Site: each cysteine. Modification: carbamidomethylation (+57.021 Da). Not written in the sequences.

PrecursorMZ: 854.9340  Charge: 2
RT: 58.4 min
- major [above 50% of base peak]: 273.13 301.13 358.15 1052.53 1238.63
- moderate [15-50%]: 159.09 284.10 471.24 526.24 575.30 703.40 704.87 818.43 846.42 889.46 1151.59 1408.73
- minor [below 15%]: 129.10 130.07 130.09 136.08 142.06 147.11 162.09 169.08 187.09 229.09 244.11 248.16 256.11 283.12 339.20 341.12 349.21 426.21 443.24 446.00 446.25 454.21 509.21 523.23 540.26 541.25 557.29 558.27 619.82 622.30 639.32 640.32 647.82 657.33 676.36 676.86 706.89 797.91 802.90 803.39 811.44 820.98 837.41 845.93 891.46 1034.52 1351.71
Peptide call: NWGLSVYADKPETTK (almost certain, 99%)
Mods: none | Calculated monoisotopic mass: 1707.8468 Da | Error: +3.9 ppm | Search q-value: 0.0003 | Taxon: Homo sapiens | Observed mass: 1707.853 Da | Residues the ladder does not order: P11-E12
What each peak is: y1-18 (129.10) | y1-17 (130.09) | imm. Y (136.08) | y1 (147.11) | imm. W (159.09) | int. WG (244.11) | y2 (248.16) | a2 (273.13) | b2-18 (283.12) | b2-17 (284.10) | b2 (301.13) | b3-17 (341.12) | y3 (349.21) | b3 (358.15) | a4 (443.24) | b4-17 (454.21) | b4 (471.24) | b5-18 (540.26) | y5-18 (557.29) | b5 (558.27) | y5 (575.30) | y11(2+) (619.82) | b6-18 (639.32) | b6-17 (640.32) | b6 (657.33) | y12(2+) (676.36) | y12(2+) 13C (676.86) | y6 (703.40) | y13(2+) (704.87) | y14(2+) (797.91) | y7 (818.43) | parent-18(2+) (845.93) | parent-17(2+) (846.42) | y8 (889.46) | y9-18 (1034.52) | y9 (1052.53) | y10 (1151.59) | y11 (1238.63) | y12 (1351.71) | y13 (1408.73)

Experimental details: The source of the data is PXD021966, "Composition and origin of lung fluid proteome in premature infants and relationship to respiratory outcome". Sample organism: Homo sapiens. Digestion protease: trypsin. Instrument = Q Exactive; fragmentation = HCD.